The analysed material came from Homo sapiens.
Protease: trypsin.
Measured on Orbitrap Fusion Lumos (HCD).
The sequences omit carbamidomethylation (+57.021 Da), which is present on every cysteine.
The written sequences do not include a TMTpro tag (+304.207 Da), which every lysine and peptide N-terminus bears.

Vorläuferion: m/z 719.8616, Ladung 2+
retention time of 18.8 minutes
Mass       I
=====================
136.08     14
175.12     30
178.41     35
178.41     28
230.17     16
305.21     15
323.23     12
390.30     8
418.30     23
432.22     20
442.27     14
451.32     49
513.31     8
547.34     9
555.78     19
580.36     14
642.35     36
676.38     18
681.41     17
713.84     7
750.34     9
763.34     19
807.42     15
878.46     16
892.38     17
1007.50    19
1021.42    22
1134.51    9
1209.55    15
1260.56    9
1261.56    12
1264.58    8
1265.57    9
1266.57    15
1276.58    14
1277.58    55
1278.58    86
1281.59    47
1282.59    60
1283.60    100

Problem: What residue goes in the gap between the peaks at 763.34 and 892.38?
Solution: Measured gap 129.04 versus residue mass 129.04: a match to glutamate (E).

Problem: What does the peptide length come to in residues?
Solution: Number of residues: 9.

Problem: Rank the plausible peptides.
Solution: IEEMAEQER
Confidence: 99%
Other contenders: none in contention

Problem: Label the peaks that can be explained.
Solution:
- 175.12: y1
- 432.22: y3
- 763.34: y6
- 892.38: y7
- 1021.42: y8
- 418.30: b1
- 547.34: b2
- 676.38: b3
- 807.42: b4
- 878.46: b5
- 1007.50: b6
- 390.30: a1
- 305.21: intact tag

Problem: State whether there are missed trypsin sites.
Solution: No.

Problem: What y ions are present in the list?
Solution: y1, y3, y6, y7 and y8.

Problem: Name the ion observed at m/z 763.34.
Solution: The peak at m/z 763.34 is the ion y6, which here means the last 6 residues (MAEQER), charge 1+.